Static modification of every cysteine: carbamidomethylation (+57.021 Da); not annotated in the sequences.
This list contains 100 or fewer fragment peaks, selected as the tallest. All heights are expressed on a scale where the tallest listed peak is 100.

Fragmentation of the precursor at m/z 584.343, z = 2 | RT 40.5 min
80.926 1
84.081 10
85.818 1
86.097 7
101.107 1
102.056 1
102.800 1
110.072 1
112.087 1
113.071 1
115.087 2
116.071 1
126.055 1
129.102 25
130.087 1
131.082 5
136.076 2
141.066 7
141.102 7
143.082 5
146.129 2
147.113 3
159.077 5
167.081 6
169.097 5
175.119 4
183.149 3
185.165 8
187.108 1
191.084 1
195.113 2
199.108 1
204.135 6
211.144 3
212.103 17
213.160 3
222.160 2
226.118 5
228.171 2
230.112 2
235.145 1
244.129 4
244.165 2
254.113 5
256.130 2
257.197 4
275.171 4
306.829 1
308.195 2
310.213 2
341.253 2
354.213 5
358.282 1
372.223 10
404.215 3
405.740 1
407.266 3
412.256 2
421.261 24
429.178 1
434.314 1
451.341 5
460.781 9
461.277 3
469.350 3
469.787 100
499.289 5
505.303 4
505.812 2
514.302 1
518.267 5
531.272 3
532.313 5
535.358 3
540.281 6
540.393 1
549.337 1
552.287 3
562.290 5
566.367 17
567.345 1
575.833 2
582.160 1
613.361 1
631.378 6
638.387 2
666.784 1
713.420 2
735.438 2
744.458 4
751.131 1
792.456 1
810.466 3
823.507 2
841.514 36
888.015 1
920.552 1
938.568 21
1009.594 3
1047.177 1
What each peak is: immonium K-NH3 (84.08); immonium L/I (86.10); immonium K (101.11); immonium E (102.06); y1-H2O (129.10); y1-NH3 (130.09); a2 (131.08); b2-H2O (141.07); int(AP-CO) (141.10); y1 (147.11); b2 (159.08); int(AP) (169.10); int(PL-CO) (183.15); int(LV-CO) (185.17); y2-NH3 (187.11); int(PP) (195.11); y2 (204.14); int(PL) (211.14); b3-H2O (212.10); int(LV) (213.16); int(VK) (228.17); b3 (230.11); int(SAP) (256.13); y3 (275.17); int(PPL) (308.20); int(PLV) (310.21); int(LVK) (341.25); y4 (404.22); int(PPLV) (407.27); y8-H2O++ (412.26); y8++ (421.26); y9-H2O++ (460.78); y9-NH3++ (461.28); y9++ (469.79); y10++ (505.30); y5-H2O (514.30); y5 (532.31); int(PPLVK) (535.36); precursor-NH3++ (575.83); y6-H2O (613.36); y6 (631.38); int(PLVKEA) (638.39); y7 (744.46); y8-H2O (823.51); y8 (841.51); y9-H2O (920.55); y9 (938.57); y10 (1009.59)
Top hit: ASAPPLVKEAGK
Estimated confidence: 0.99
Modifications: none | Chemical formula: C52H90N14O16 | Monoisotopic mass: 1166.6659 Da | Intensity explained: 71% | Bond coverage: 10 of 11 | Precursor neutral mass: 1166.671 Da

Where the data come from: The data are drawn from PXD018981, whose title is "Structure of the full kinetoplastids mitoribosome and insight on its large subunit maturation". Organisms in this study: Leishmania tarentolae and Trypanosoma cruzi cruzi. Protein digestion was performed with trypsin. Measurements were performed with Q Exactive as the instrument.